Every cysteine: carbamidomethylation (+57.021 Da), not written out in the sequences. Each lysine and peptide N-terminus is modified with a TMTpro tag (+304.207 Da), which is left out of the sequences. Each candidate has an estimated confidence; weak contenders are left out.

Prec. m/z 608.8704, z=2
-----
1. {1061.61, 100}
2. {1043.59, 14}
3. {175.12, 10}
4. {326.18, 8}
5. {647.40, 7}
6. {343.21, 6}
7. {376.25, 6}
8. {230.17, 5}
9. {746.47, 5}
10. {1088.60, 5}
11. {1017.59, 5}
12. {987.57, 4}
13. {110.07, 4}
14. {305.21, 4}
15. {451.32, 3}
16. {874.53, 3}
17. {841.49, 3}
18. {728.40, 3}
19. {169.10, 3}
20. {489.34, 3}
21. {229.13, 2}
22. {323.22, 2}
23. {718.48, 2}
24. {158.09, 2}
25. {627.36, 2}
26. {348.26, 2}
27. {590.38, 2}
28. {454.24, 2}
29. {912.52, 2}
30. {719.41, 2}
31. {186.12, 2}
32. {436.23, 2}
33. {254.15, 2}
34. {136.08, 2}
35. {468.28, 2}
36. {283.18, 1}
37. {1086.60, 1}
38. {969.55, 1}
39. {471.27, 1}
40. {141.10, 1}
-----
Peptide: ALTGVQPAR
Match confidence: 99%
Alternatives: n/a
Calculated mass: 1215.7260 Da; Intensity explained: 31%; Protein: Ubiquitin carboxyl-terminal hydrolase 14 (Usp14, Q9JMA1); Position in protein: 35-43; Species: Mus musculus; Termini: one end was not made by the enzyme; Order not shown by the fragments: P7-A8
Marked peaks:
175.12 → y1
326.18 → y3-17
647.40 → b4
343.21 → y3
376.25 → b1
746.47 → b5
305.21 → tag ion
874.53 → b6
841.49 → y8
728.40 → y7
489.34 → b2
229.13 → y2-17
718.48 → a5
158.09 → y1-17
627.36 → y6
348.26 → a1
590.38 → b3
454.24 → y4-17
471.27 → y4

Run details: Biological source: Mus musculus. Peptides were generated by digestion with trypsin. Spectra from Orbitrap Fusion Lumos.